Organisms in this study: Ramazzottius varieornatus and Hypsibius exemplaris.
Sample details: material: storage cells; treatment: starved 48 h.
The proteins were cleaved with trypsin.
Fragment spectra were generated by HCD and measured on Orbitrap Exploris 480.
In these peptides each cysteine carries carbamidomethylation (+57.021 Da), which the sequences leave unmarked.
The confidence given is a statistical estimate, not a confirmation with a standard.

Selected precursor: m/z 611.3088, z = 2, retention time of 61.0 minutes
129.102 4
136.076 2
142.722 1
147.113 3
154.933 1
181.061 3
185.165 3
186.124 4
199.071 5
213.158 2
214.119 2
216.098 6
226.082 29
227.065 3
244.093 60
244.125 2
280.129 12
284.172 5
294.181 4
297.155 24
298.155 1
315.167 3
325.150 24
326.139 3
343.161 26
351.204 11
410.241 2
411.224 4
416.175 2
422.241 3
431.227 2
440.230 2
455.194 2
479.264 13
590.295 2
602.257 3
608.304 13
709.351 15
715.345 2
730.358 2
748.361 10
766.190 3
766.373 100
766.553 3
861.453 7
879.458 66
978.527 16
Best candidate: ENVLGTEGAGFK [0.99]
Modified residues: none
Molecular formula: C53H84N14O19
Calculated monoisotopic mass: 1220.6037 Da
Cleavages seen: 10 of 11
From protein: Medium-chain specific acyl-CoA dehydrogenase, mitochondrial (RvY_09008-1, A0A1D1V7U5)
Position in protein: 268-279
Measured neutral mass: 1220.603 Da
Peak annotations: y1-H2O = 129.102 | y1 = 147.113 | NV-CO internal = 186.124 | NV internal = 214.119 | a2 = 216.098 | b2-H2O = 226.082 | b2-NH3 = 227.065 | b2 = 244.093 | y2 = 294.181 | a3 = 315.167 | b3-H2O = 325.150 | b3-NH3 = 326.139 | b3 = 343.161 | y3 = 351.204 | y4 = 422.241 | y9-H2O++ = 431.227 | y9++ = 440.230 | y5 = 479.264 | y6-H2O = 590.295 | y6 = 608.304 | y7 = 709.351 | y8-H2O = 748.361 | y8 = 766.373 | y9-H2O = 861.453 | y9 = 879.458 | y10 = 978.527